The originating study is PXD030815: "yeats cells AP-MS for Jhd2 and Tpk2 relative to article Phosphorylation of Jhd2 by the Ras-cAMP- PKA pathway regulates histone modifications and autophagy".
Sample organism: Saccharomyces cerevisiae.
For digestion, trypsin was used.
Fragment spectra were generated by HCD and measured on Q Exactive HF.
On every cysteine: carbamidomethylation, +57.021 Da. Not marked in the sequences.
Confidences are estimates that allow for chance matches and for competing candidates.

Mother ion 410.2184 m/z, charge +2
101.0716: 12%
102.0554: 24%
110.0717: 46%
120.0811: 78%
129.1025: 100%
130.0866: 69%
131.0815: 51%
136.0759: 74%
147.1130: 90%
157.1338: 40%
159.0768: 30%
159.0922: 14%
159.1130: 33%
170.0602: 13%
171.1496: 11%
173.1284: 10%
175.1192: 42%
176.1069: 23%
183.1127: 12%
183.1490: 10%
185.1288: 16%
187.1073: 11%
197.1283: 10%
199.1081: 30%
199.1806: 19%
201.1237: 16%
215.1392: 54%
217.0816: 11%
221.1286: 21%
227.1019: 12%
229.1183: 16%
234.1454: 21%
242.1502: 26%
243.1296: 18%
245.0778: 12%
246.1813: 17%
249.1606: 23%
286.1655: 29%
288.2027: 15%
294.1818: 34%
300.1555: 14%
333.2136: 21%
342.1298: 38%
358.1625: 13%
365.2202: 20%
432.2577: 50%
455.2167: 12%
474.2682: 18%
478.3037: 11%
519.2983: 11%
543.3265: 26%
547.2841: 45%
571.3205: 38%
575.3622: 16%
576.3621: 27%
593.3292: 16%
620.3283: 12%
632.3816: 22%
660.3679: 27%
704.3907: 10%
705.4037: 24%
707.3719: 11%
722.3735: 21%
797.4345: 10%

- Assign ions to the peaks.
  102.0554: immonium E, 120.0811: immonium F, 129.1025: y1-H2O, 130.0866: y1-NH3, 147.1130: y1, 199.1081: a2, 227.1019: b2, 294.1818: y2, 300.1555: internal DIA, 342.1298: b3, 358.1625: internal EDI, 365.2202: y3, 455.2167: b4, 478.3037: y4, 593.3292: y5, 722.3735: y6

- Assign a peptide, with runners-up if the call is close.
  PEDIAFK [strong]